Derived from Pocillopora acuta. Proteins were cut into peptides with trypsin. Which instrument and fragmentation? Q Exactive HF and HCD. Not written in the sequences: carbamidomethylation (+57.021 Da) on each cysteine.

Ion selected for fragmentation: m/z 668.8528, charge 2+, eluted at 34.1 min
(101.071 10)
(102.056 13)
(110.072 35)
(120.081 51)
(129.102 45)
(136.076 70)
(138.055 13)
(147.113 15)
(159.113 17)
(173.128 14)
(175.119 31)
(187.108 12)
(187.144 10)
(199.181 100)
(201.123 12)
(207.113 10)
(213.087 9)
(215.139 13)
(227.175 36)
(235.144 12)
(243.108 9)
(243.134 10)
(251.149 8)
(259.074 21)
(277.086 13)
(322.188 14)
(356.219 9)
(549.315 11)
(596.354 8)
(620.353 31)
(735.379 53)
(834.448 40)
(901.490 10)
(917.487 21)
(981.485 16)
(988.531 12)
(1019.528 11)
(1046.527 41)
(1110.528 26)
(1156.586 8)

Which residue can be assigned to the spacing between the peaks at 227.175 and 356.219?
The gap is 129.044, which matches glutamate (E), residue mass 129.043.

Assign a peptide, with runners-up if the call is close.
IIEM[Oxidation]VDANIFR (0.99)

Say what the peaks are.
m/z 102.056: imm E
m/z 120.081: imm F
m/z 175.119: y1
m/z 199.181: a2
m/z 215.139: internal-IE-CO
m/z 227.175: b2
m/z 243.134: internal-IE
m/z 259.074: internal-EM[Oxidation]-H2O
m/z 277.086: internal-EM[Oxidation]
m/z 322.188: y2
m/z 356.219: b3
m/z 549.315: y4
m/z 620.353: y5
m/z 735.379: y6
m/z 834.448: y7
m/z 917.487: y8-CH4SO
m/z 981.485: y8
m/z 1046.527: y9-CH4SO
m/z 1110.528: y9

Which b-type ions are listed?
b2 and b3.

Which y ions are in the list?
y1, y2, y4, y5, y6, y7, y8 and y9.

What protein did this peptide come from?
Serine/threonine protein phosphatase 2A regulatory subunit (pdam_00015457, A0A3M6T7S1, Pocillopora damicornis), residues 123 to 133 (not unique: other genes encoding it, 1).